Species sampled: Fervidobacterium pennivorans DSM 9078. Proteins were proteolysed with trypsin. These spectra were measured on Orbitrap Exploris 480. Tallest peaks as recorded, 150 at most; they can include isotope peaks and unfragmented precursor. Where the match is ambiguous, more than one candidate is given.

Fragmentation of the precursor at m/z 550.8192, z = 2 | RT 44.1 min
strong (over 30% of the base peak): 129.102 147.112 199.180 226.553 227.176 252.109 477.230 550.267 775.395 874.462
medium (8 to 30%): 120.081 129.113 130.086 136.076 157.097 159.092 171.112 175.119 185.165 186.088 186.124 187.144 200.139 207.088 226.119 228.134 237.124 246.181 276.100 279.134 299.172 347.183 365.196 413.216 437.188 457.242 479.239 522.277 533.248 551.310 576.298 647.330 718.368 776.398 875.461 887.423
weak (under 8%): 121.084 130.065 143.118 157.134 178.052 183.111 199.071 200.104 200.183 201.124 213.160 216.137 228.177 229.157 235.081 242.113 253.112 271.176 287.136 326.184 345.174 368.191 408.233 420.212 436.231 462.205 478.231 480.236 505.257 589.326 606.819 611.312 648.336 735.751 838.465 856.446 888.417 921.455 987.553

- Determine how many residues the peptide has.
  Length: 12 residues.

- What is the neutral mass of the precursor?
  1099.624 Da, which is the difference m/z − 1.00728 multiplied by 2.

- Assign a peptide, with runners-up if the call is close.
  LLVGAAVGTGKD
Match confidence: firm, 99%

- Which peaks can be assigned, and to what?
  * 420.212 = y4
* 477.230 = y5
* 576.298 = y6
* 647.330 = y7
* 718.368 = y8
* 775.395 = y9
* 874.462 = y10
* 987.553 = y11
* 227.176 = b2
* 856.446 = y10-H2O
* 199.180 = a2
* 200.104 = internal GAA
* 228.134 = internal VGA
* 299.172 = internal VGAA
* 200.183 = a2 isotope
* 228.177 = b2 isotope
* 478.231 = y5 isotope
* 648.336 = y7 isotope
* 776.398 = y9 isotope
* 875.461 = y10 isotope

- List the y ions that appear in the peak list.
  y4, y5, y6, y7, y8, y9, y10 and y11.

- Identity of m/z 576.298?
  m/z 576.298 represents y6, namely the last 6 residues (VGTGKD), charge 1+.